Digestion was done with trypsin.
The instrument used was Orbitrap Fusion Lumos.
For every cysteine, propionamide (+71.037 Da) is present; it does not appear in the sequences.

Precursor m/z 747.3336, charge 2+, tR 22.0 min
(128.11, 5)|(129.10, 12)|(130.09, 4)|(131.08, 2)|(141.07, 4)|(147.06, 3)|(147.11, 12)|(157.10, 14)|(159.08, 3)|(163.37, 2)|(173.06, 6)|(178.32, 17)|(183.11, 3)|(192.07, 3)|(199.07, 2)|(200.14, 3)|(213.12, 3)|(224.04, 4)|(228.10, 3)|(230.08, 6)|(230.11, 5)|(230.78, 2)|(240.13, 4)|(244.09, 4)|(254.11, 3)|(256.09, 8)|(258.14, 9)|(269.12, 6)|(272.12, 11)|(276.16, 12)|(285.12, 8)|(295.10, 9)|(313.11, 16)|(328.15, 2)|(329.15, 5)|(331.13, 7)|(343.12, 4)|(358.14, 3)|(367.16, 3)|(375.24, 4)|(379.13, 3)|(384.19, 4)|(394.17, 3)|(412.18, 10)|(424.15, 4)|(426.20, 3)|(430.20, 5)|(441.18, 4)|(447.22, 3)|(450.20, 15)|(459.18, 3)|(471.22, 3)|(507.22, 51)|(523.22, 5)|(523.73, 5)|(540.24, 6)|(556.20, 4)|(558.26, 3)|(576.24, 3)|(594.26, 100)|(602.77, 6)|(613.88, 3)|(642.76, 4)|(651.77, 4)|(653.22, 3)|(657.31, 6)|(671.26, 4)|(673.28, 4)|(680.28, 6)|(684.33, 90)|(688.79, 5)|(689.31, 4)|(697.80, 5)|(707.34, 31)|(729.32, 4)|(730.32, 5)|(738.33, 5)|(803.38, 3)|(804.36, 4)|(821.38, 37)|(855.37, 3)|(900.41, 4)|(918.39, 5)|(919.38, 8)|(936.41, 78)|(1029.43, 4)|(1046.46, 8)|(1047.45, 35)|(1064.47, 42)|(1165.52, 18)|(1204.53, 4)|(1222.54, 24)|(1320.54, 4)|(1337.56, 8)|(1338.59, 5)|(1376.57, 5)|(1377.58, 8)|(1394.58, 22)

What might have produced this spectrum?
1. VGDGTQDNLSGCEK, 99%

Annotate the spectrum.
594.26 y5, 936.41 y8, 507.22 y4, 1064.47 y9, 821.38 y7, 1047.45 y9-NH3, 707.34 y6, 1222.54 y11, 1394.58 y13, 1165.52 y10, 450.20 y3, 157.10 b2, 147.11 y1, 129.10 a2, 276.16 y2, 272.12 b3, 412.18 b5-H2O, 258.14 y2-H2O, 1337.56 y12, 919.38 y8-NH3, 1046.46 y9-H2O, 1377.58 y13-NH3, 331.13 internal-GDGT, 230.08 internal-DN, 173.06 internal-GD, 602.77 y11-H2O++, 540.24 b6-H2O, 918.39 y8-H2O, 738.33 precursor-H2O++, 230.11 internal-TQ, 329.15 b4, 688.79 y13-H2O++, 523.73 y9-H2O++, 697.80 y13++, 1376.57 y13-H2O, 430.20 b5, 673.28 b7, 130.09 y1-NH3, 1204.53 y11-H2O, 244.09 internal-QD, 900.41 b9, 804.36 y7-NH3, 141.07 internal-GT-H2O, 1320.54 y12-NH3, 558.26 b6, 576.24 y5-H2O, 254.11 b3-H2O, 159.08 internal-GT, 459.18 internal-TQDN, 471.22 internal-QDNL, 358.14 internal-QDN, 131.08 internal-GT-CO

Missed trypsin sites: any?
No.

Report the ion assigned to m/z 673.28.
It is b7 at m/z 673.28: the first 7 residues (VGDGTQD), charge 1+.